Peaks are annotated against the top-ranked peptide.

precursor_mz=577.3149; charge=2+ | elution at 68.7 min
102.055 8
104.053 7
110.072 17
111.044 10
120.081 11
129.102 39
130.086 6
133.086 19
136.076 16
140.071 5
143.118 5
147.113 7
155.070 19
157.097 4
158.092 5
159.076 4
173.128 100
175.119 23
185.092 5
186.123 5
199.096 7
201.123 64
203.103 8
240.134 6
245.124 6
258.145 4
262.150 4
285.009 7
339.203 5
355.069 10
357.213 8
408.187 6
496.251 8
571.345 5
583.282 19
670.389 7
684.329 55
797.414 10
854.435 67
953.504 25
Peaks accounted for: [(173.128, "a2+"), (854.435, "y8+"), (201.123, "b2+"), (684.329, "y6+"), (129.102, "internal VG-CO"), (953.504, "y9+"), (175.119, "y1+"), (583.282, "y5+"), (136.076, "immonium Y"), (797.414, "y7+"), (496.251, "y4+"), (357.213, "b4+"), (245.124, "y2-NH3+"), (408.187, "y3-NH3+"), (339.203, "b4-H2O+"), (571.345, "b6+"), (158.092, "y1-NH3+"), (157.097, "internal VG"), (262.150, "y2+"), (159.076, "internal SA")]
Candidates:
  SLVGITSAYSR [almost certain, 99%]
Modifications: none
Formula: C50H84N14O17
Share of listed intensity explained: 73%
Bond coverage: 8 of 10
Organism: Homo sapiens
Precursor neutral mass: 1152.615 Da
Residues the ladder does not order: S1-L2, A8-Y9

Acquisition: Species: Homo sapiens. Recorded for this sample: material: peripheral blood mononuclear cells; treatment: untreated control; extract: nuclear proteins; method: Q Exactive LC-MS/MS. For these spectra the fragmentation method was HCD.